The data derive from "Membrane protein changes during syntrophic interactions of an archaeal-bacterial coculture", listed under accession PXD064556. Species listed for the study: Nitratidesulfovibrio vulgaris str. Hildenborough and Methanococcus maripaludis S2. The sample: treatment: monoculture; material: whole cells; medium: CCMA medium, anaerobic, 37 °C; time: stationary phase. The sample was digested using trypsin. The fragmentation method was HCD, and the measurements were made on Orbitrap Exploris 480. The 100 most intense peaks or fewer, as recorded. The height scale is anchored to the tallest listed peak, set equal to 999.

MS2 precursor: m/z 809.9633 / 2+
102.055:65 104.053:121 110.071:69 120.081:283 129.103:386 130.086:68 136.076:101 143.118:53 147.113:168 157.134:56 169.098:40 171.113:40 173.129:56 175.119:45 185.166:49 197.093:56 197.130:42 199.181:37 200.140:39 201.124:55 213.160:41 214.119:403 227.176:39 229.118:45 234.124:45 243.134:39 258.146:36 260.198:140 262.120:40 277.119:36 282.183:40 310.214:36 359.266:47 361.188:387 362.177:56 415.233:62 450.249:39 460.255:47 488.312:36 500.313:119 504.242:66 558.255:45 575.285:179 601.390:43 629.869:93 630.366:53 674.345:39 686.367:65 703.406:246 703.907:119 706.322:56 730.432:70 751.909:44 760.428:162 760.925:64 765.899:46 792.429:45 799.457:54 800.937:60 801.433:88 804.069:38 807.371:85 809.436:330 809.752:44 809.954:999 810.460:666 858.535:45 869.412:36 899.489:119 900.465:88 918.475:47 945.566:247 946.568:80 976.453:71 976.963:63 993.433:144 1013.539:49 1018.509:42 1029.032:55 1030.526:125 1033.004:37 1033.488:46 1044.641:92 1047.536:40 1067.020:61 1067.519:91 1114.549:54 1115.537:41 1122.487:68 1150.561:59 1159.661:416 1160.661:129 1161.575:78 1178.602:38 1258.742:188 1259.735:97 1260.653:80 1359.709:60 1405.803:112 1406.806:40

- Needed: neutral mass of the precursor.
  Subtract 1.00728 from the m/z and multiply the result by 2: 1617.912 Da.

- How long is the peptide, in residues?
  It has 14 residues.

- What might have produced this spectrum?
  VNFVDVSKELEVLK
Match confidence: confident

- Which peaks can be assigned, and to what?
  147.113 = y1 +K; 260.198 = y2 +L; 359.266 = y3 +V; 488.312 = y4 +E; 601.390 = y5 +L; 730.432 = y6 +E; 858.535 = y7 +K; 945.566 = y8 +S; 1044.641 = y9 +V; 1159.661 = y10 +D; 1258.742 = y11 +V; 629.869 = y11 2+; 1405.803 = y12 +F; 703.406 = y12 2+; 760.428 = y13 2+ +N; 214.119 = b2 +VN; 361.188 = b3 +F; 460.255 = b4 +V; 575.285 = b5 +D; 674.345 = b6 +V; 1018.509 = b9 +SKE; 1260.653 = b11 +LE; 1359.709 = b12 +V; 129.103 = y1-H2O; 130.086 = y1-NH3; 751.909 = y13-NH3 2+; 197.093 = b2-NH3; 558.255 = b5-NH3; 801.433 = precursor-NH3 2+; 809.954 = precursor 2+; 185.166 = int(VL-CO); 201.124 = int(EV-CO); 213.160 = int(VL); 229.118 = int(EV); 234.124 = int(NF-CO); 243.134 = int(EL); 258.146 = int(KE); 262.120 = int(NF); 102.055 = E immonium; 120.081 = F immonium; 630.366 = y11 2+ iso1; 703.907 = y12 2+ iso1; 760.925 = y13 2+ iso1; 810.460 = precursor 2+ iso1; 946.568 = y8 iso1; 1160.661 = y10 iso1; 1406.806 = y12 iso1
Apparently also in the isolation window: ATLKENLEMMFEGETMANNEK (3+, m/z 810.71): 504.242 = y4; 706.322 = y6; 807.371 = y7; 899.489 = b8; 993.433 = y9; 1030.526 = b9; 1161.575 = b10